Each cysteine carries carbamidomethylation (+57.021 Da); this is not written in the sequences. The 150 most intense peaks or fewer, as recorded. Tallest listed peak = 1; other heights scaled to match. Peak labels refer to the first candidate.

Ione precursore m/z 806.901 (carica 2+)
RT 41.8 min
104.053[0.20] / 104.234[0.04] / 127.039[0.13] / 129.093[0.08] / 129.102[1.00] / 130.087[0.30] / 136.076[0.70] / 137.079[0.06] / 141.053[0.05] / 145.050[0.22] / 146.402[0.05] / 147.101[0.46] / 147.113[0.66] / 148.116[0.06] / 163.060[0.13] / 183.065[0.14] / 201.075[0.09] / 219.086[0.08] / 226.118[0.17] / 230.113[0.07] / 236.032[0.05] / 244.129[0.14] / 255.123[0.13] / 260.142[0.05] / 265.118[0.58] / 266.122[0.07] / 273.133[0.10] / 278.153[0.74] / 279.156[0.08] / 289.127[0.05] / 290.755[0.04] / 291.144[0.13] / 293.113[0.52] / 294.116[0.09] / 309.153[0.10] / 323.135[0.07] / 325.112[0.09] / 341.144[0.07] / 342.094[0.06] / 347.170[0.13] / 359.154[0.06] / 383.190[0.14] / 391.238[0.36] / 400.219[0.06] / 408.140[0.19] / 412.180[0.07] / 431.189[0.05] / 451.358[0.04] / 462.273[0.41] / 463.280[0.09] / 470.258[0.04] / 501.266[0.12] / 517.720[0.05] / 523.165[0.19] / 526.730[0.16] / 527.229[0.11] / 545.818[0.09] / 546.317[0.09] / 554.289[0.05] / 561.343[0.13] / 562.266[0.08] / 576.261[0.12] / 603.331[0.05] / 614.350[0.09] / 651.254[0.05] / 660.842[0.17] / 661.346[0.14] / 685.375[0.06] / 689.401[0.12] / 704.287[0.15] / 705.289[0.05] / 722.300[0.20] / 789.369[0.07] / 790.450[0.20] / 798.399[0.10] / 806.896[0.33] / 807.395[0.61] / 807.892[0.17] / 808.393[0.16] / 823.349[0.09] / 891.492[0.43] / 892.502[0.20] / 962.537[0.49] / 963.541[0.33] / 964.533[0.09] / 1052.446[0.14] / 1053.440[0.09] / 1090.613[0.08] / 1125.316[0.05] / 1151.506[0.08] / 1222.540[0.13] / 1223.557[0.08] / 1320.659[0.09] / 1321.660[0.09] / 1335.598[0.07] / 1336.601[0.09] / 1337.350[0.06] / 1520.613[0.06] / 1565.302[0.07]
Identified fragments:
y1 +K 147.113
y2 +M 278.153
y3 +L 391.238
y4 +A 462.273
y5 +V 561.343
y6 +Q 689.401
y7 +T 790.450
y8 +T 891.492
y9 +A 962.537
y10 +K 1090.613
y10++ 545.818
y11++ +D 603.331
y12 +D 1320.659
y12++ 660.842
b2 +YE 293.113
b3 +D 408.140
b4 +D 523.165
b5 +K 651.254
b6 +A 722.300
b7 +T 823.349
b7++ 412.180
b9 +TQ 1052.446
b9++ 526.730
b10 +V 1151.506
b10++ 576.261
b11 +A 1222.540
y1-H2O 129.102
y1-NH3 130.087
y2-H2O 260.142
b6-H2O 704.287
b9-H2O++ 517.720
a2 265.118
precursor++ 806.896
int TQ 230.113
int DK 244.129
int DDK 359.154
int TQVA 400.219
imm. M 104.053
imm. Y 136.076
imm. Y 13C 137.079
y1 13C 148.116
a2 13C 266.122
y2 13C 279.156
b2 13C 294.116
y4 13C 463.280
b9++ 13C 527.229
y10++ 13C 546.317
y12++ 13C 661.346
b6-H2O 13C 705.289
precursor++ 13C 807.395
precursor++ 13C2 807.892
precursor++ 13C3 808.393
y8 13C 892.502
y9 13C 963.541
y12 13C 1321.660
ID: YEDDKATTQVALMK
Confidence in the match: near certain
PTMs: none
Elemental formula: C69H113N17O25S
Calculated mass: 1611.7814 Da
Share of listed intensity explained: 74%
Bonds covered: 12 of 13
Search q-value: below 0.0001
Protein's organism: Chlamydomonas reinhardtii
Neutral mass: 1611.787 Da

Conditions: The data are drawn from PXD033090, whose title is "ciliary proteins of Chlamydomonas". Species: Chlamydomonas reinhardtii. The peptides result from digestion with trypsin. Instrument: Q Exactive HF, HCD.